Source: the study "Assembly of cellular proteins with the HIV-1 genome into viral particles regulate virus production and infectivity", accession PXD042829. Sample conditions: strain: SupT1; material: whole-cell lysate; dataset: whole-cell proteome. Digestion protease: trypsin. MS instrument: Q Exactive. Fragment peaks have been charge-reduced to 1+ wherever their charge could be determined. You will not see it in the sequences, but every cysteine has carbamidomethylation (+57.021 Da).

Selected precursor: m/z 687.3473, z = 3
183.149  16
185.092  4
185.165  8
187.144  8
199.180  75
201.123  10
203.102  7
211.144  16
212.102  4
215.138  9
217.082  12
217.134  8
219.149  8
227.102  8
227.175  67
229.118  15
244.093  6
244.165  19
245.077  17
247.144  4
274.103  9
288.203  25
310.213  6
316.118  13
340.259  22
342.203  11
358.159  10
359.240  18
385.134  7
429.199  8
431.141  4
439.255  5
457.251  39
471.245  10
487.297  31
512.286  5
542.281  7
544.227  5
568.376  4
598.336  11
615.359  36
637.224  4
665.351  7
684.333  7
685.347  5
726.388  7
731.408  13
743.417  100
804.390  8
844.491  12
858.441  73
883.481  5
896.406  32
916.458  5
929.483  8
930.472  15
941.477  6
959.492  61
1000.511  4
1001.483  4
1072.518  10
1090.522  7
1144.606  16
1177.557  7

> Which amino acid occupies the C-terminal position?
It is arginine (R).

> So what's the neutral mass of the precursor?
By the relation M = (m/z − 1.00728) × 3, M is 2059.020 Da.

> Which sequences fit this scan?
IIILDEADSMTDGAQQALR
Estimated confidence: confident

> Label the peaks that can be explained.
y7 at 743.417, a2 at 199.180, y8 at 858.441, b2 at 227.175, y9 at 959.492, y5 at 615.359, y4 at 487.297, y2 at 288.203, b3 at 340.259, y3 at 359.240, DE internal at 245.077, LD internal at 229.118, TD internal at 217.082, y5-NH3 at 598.336, ILD internal at 342.203, LDE internal at 358.159, y9-H2O^2 at 471.245, y10-H2O at 1072.518, LD-CO internal at 201.123, ADS internal at 274.103, LDEA internal at 429.199, y11 at 1177.557, y7-NH3 at 726.388, y10 at 1090.522, y9-H2O at 941.477, DGA internal at 244.093, b8 at 883.481, DEAD internal at 431.141, b5 at 568.376

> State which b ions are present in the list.
b2, b3, b5 and b8.

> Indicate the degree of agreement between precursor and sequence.
theoretical_mz=687.3491; error=-2.7 ppm.

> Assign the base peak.
m/z: 743.417 | Ion: y7 | Description: the last 7 residues (GAQQALR), charge 1+

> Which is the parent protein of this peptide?
Replication factor C subunit 2 (RFC2, P35250), residues 137 to 155.